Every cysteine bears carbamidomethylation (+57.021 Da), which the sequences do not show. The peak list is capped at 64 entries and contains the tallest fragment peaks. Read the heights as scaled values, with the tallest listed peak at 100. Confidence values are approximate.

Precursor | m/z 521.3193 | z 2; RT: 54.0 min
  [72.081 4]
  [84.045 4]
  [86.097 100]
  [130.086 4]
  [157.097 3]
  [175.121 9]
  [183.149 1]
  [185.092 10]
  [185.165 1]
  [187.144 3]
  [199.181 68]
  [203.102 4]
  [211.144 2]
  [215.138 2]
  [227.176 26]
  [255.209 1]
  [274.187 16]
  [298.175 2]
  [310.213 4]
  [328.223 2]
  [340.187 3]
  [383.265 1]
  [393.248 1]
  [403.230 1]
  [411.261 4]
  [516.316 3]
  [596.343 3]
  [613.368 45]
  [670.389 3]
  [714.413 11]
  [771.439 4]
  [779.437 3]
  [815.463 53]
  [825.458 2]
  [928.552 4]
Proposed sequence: LLTTPLEVR (high)
Molecular formula: C47H84N12O14
Explained intensity: 94%
Bonds covered: 8 of 8
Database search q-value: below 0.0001
Precursor neutral mass: 1040.624 Da
Peak labels: 72.081 (imm V) | 84.045 (imm E-H2O) | 86.097 (imm L/I) | 175.121 (y1) | 183.149 (PL-CO internal) | 185.092 (TT-H2O internal) | 187.144 (LT-CO internal) | 199.181 (a2) | 203.102 (TT internal) | 211.144 (PL internal) | 215.138 (LT internal) | 227.176 (b2) | 274.187 (y2) | 310.213 (b3-H2O) | 328.223 (b3) | 340.187 (PLE internal) | 403.230 (y3) | 411.261 (b4-H2O) | 516.316 (y4) | 596.343 (y5-NH3) | 613.368 (y5) | 714.413 (y6) | 815.463 (y7) | 928.552 (y8)

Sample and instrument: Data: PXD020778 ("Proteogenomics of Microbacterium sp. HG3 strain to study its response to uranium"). The analysed material came from Microbacterium sp. Sample details: strain: HG3. Cleavage enzyme: trypsin. Which instrument? Q Exactive HF.